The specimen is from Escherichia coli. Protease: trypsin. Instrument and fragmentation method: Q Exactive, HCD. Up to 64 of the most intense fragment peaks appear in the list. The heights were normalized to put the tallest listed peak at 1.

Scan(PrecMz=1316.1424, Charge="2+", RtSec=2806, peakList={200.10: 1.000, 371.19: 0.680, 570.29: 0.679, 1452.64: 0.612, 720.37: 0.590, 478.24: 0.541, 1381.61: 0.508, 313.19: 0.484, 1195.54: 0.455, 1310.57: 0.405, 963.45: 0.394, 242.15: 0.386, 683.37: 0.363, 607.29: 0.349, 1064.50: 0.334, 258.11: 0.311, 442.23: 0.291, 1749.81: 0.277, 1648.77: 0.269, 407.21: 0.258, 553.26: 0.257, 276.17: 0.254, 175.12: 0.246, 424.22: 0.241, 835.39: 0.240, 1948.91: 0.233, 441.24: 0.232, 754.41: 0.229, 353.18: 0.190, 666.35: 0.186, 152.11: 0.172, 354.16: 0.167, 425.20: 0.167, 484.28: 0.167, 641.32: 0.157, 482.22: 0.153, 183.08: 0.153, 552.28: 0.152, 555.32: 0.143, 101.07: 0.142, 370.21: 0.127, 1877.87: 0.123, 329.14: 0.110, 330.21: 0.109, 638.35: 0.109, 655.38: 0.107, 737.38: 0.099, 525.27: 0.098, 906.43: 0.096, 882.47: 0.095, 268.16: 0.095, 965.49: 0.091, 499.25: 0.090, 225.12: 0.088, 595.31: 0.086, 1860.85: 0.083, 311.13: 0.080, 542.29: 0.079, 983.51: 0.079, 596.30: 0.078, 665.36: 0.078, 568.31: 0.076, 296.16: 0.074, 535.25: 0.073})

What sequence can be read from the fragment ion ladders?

Converting the precursor at m/z 1316.1424 (2+) to neutral mass gives 2630.270 Da.

The y series goes from the C-terminus, and its starting value is water plus a proton (19.018):
y1 175.12: +156.10 = R
y2 276.17: +101.05 = T
y3 407.21: +131.04 = M
y4 478.24: +71.03 = A
y5 607.29: +129.05 = E
y6 720.37: +113.08 = L/I
y7 835.39: +115.02 = D
y8 906.43: +71.04 = A
y9 963.45: +57.02 = G
y10 1064.50: +101.05 = T
y11 1195.54: +131.04 = M
y12 1310.57: +115.03 = D
y13 1381.61: +71.04 = A
y14 1452.64: +71.03 = A
y? 1648.77: +196.13 = a gap (could be P + V, in either order)
y? 1749.81: +101.04 = T
y? 1877.87: +128.06 = Q
y? 1948.91: +71.04 = A
From: last y ion; to: whole peptide (MH+); difference: 682.37 = an open gap

From a start of one proton (1.007), the b ions read from the N-terminal end:
b2 200.10: +199.09 = a gap (could be A + Q, in either order)
b3 313.19: +113.09 = L/I
b4 441.24: +128.05 = Q
b5 570.29: +129.05 = E
b6 683.37: +113.08 = L/I
b7 754.41: +71.04 = A
b8 882.47: +128.06 = Q
b9 983.51: +101.04 = T

Together the steps give [199.09]LQELAQT[196.13]AADMTGADLEAMTR, with each open stretch written as its mass. L = Leu or Ile.

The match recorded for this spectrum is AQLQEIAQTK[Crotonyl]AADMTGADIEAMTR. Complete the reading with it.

- AQ: calculated 199.096, observed 199.09
- K[Crotonyl]: calculated 196.121, observed 196.13
The peptide's calculated mass is 2630.268 Da.

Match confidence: 99%
Explained peaks: 101.07 [immonium Q] | 175.12 [y1] | 183.08 [b2-NH3] | 200.10 [b2] | 242.15 [int(QL)] | 258.11 [int(QE)] | 268.16 [int(K[Crotonyl]A)] | 276.17 [y2] | 296.16 [b3-NH3] | 313.19 [b3] | 353.18 [int(LQE-H2O)] | 370.21 [int(QLQ)] | 371.19 [int(LQE)] | 407.21 [y3] | 424.22 [b4-NH3] | 441.24 [b4] | 442.23 [int(QEIA)] | 478.24 [y4] | 484.28 [int(LQEI)] | 499.25 [int(QLQE)] | 542.29 [a5] | 552.28 [b5-H2O] | 553.26 [b5-NH3] | 570.29 [b5] | 607.29 [y5] | 655.38 [a6] | 665.36 [b6-H2O] | 666.35 [b6-NH3] | 683.37 [b6] | 720.37 [y6] | 737.38 [b7-NH3] | 754.41 [b7] | 835.39 [y7] | 882.47 [b8] | 906.43 [y8] | 963.45 [y9] | 983.51 [b9] | 1064.50 [y10] | 1195.54 [y11] | 1310.57 [y12] | 1381.61 [y13] | 1452.64 [y14] | 1648.77 [y15] | 1749.81 [y16] | 1860.85 [y17-NH3] | 1877.87 [y17] | 1948.91 [y18]